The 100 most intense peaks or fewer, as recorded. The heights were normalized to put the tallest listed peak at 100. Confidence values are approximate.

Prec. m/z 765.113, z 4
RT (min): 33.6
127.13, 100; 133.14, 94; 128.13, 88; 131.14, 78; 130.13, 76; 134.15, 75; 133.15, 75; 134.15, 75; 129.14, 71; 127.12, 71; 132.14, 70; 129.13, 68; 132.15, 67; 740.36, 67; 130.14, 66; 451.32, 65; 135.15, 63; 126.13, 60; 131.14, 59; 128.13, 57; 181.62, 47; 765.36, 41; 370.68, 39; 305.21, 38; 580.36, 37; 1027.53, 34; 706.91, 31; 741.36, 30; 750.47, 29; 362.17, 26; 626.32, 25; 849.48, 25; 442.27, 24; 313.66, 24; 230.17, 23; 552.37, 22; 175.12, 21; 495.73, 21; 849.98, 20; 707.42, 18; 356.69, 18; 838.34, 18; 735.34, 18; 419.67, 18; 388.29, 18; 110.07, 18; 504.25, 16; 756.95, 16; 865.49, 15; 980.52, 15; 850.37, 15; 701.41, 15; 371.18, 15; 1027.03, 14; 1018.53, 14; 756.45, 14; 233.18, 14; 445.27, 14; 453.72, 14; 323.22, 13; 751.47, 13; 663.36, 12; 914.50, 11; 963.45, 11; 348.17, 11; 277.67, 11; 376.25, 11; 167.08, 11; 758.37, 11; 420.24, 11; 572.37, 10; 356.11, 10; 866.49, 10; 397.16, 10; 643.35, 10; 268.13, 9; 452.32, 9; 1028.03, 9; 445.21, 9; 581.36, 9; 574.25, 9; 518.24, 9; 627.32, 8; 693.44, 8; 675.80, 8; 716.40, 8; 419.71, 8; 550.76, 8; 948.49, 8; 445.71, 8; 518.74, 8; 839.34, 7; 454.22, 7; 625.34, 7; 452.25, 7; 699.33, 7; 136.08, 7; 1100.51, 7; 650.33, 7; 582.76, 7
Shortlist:
* (+304.21)-HS(+79.97)DNPS(+79.97)EEGEVK(+304.21)DDGLEK(+304.21) 99%
Mods: a TMTpro tag on the N-terminus, phosphorylation on S2, phosphorylation on S6, a TMTpro tag on K12 and a TMTpro tag on K18
Formula: C104[13C]21H202N26[15N]6O51P2
Share of listed intensity explained: 73%
Cleavages seen: 11 of 17
From protein: Chromodomain-helicase-DNA-binding protein 2 (CHD2, O14647)
Organism: Homo sapiens
Measured neutral mass: 3056.423 Da
What each peak is:
- imm(H), 110.07
- reporter, 126.13
- reporter, 127.12
- reporter, 127.13
- reporter, 128.13
- reporter, 128.13
- reporter, 129.13
- reporter, 129.14
- reporter, 130.13
- reporter, 130.14
- reporter, 131.14
- reporter, 131.14
- reporter, 132.14
- reporter, 132.15
- reporter, 133.14
- reporter, 133.15
- reporter, 134.15
- reporter, 134.15
- reporter, 135.15
- tag ion, 305.21
- b3-H3PO4^2, 313.66
- b4-H3PO4^2, 370.68
- b4^2, 419.67
- b1, 442.27
- y1, 451.32
- y1 13C, 452.32
- y2, 580.36
- y2 13C, 581.36
- b3-H3PO4, 626.32
- b3-H3PO4 13C, 627.32
- internal-K(+304.21)DD, 663.36
- y3, 693.44
- y7^2, 706.91
- y7^2 13C, 707.42
- b4-H3PO4, 740.36
- b4-H3PO4 13C, 741.36
- y4, 750.47
- y4 13C, 751.47
- y8^2, 756.45
- y8^2 13C, 756.95
- b4, 838.34
- b4 13C, 839.34
- y10^2, 849.48
- y10^2 13C, 849.98
- y5, 865.49
- y5 13C, 866.49
- y6, 980.52

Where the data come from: The sample analysed here came from Homo sapiens. Urea lysis, reduction/alkylation, LysC/trypsin digestion, TMT16 labelling, pooling, Fe-NTA phosphopeptide enrichment, StageTip desalting; hrMS2 on Orbitrap Eclipse (flow-through fractionated by basic reverse phase for RTS-SPS-MS3). Experimental condition: strain: RPE1; material: cells; tmt mix: wild type and Cdh1 mutant, barasertib and untreated. The enzyme used for digestion was trypsin. Acquisition: HCD on Orbitrap Eclipse.